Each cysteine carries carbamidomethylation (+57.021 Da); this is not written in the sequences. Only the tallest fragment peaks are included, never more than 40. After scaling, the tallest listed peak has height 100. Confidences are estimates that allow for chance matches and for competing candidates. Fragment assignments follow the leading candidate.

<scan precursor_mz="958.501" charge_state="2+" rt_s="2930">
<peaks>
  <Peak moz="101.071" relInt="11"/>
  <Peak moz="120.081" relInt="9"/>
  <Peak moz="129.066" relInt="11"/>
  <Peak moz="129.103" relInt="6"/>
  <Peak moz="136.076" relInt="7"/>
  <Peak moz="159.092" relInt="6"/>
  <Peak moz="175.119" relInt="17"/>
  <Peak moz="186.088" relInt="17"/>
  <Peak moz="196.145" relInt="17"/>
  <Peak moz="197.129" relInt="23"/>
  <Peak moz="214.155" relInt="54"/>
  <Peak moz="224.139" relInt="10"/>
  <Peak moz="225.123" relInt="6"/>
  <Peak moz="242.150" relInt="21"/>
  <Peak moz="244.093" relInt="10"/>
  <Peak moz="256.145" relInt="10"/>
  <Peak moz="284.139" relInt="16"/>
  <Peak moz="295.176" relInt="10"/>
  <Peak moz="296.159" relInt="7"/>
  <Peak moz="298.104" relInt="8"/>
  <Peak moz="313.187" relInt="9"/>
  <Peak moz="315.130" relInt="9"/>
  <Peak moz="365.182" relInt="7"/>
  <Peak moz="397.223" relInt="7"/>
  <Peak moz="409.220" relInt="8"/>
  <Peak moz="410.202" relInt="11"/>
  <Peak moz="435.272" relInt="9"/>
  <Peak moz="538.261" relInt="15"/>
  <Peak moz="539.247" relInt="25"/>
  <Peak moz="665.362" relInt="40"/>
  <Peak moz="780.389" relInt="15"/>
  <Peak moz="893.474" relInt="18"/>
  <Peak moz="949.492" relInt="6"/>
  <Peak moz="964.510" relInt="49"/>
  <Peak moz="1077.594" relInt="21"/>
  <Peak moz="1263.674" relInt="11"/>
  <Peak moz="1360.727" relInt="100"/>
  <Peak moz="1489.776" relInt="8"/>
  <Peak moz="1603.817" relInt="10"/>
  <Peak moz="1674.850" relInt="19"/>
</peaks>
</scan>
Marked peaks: {"101.071": "a1", "120.081": "F immonium", "159.092": "W immonium", "175.119": "y1", "186.088": "AN internal", "214.155": "a2", "224.139": "b2-H2O", "225.123": "b2-NH3", "242.150": "b2", "244.093": "NE internal", "256.145": "PW-CO internal", "284.139": "PW internal", "295.176": "b3-H2O", "296.159": "b3-NH3", "313.187": "b3", "315.130": "ANE internal", "397.223": "PWI internal", "409.220": "b4-H2O", "410.202": "b4-NH3", "435.272": "y3", "538.261": "b5-H2O", "539.247": "b5-NH3", "665.362": "y5", "780.389": "y6", "893.474": "y7", "949.492": "precursor-H2O^2+", "964.510": "y8", "1077.594": "y9", "1263.674": "y10", "1360.727": "y11", "1489.776": "y12", "1603.817": "y13", "1674.850": "y14"}
Proposed sequence: QIANEPWIALDTEFLR
Match confidence: 99%
Calculated mass: 1914.9840 Da; Matched intensity: 88%; Bonds covered: 12 of 15; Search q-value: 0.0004; From protein: Ribonuclease D (rnd, A0AA91I6L5); Residues: 18-33; Neutral mass: 1914.987 Da; Order not fixed by the main ion series: Q1-I2, T12-E13, F14-L15

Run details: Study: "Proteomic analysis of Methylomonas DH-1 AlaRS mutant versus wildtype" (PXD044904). Sample from Methylomonas sp. The sample: strain: DH-1; material: cells; medium: nitrate mineral salts medium with 20% methane. Proteins were subjected to digestion with trypsin. The instrument in this experiment was Q Exactive Plus; ions were fragmented by HCD.